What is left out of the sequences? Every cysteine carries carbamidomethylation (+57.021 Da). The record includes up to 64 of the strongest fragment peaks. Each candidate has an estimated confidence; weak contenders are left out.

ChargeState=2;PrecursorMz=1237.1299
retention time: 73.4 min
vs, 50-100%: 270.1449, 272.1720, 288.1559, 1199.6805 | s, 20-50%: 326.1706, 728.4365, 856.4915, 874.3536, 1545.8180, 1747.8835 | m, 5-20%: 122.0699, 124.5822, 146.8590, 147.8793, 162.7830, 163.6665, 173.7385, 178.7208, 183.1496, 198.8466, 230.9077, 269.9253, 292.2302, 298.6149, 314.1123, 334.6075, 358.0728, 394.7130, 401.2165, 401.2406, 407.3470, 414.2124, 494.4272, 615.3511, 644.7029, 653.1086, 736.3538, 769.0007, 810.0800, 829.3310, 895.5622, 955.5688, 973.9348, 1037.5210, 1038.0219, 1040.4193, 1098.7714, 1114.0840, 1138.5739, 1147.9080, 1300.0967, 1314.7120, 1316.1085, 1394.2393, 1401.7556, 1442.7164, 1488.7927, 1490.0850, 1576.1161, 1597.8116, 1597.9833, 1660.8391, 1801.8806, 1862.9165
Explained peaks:
* 272.1720 = y2 +PR
* 401.2165 = y3 +E
* 615.3511 = y5 +TL
* 728.4365 = y6 +L
* 856.4915 = y7 +Q
* 955.5688 = y8 +V
* 1199.6805 = y10 +PF
* 1314.7120 = y11 +D
* 1401.7556 = y12 +S
* 1488.7927 = y13 +S
* 1545.8180 = y14 +G
* 1660.8391 = y15 +N(+0.98)
* 1747.8835 = y16 +S
* 1862.9165 = y17 +D
* 288.1559 = b3 +SSL
* 401.2406 = b4 +L
* 270.1449 = b3-H2O
Proposed peptide: SSLLPLDSN(+0.98)GSSDPFVQLTLEPR (prob. 0.99)
Formula: C108H173N27O39
Calculated mass: 2472.2384 Da
Mass error: +2.8 ppm
Explained intensity: 53%
Bond coverage: 16 of 22
From protein: Protein unc-13 homolog D (UNC13D, Q70J99)

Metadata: The sample is from Homo sapiens. Recorded for this sample: clinical group: histologically normal; time: adult; material: monocytes; extract: basic reversed-phase peptide fractionation; method: basic reversed-phase fractionation, LTQ Orbitrap Elite; fraction: 22. Fragmentation: HCD.